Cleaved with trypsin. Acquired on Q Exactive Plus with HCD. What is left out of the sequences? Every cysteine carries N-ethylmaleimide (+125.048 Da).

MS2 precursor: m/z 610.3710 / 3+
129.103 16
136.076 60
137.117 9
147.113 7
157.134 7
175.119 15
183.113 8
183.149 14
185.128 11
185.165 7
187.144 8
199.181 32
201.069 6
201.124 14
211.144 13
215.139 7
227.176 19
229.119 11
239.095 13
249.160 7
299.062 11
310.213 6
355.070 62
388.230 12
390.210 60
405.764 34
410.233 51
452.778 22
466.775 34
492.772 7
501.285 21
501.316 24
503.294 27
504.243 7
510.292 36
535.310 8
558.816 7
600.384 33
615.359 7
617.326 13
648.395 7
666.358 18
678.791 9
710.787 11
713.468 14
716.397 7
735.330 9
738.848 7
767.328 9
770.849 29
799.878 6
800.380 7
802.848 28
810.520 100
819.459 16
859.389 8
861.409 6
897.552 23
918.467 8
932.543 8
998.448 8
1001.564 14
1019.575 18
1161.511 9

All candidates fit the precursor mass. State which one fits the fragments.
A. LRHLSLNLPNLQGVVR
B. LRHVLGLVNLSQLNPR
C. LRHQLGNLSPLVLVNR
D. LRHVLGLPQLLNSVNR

The answer is LRHQLGNLSPLVLVNR, option C. Matched b and y ions: 1 for A, 1 for B, 18 for C and 2 for D.

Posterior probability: 99%
Peak annotations: 810.520 -> y7, 410.233 -> b7²⁺, 510.292 -> b9²⁺, 466.775 -> b8²⁺, 405.764 -> y7²⁺, 600.384 -> y5, 501.316 -> y4, 897.552 -> y8, 501.285 -> b9-H2O²⁺, 1019.575 -> b9, 819.459 -> b7, 175.119 -> y1, 713.468 -> y6, 183.149 -> internal-PL-CO, 201.124 -> internal-LS, 1001.564 -> b9-H2O, 211.144 -> internal-PL, 388.230 -> y3, 535.310 -> b4, 932.543 -> b8, 183.113 -> internal-LS-H2O, 648.395 -> b5, 615.359 -> b11²⁺, 558.816 -> b10²⁺, 310.213 -> internal-PLV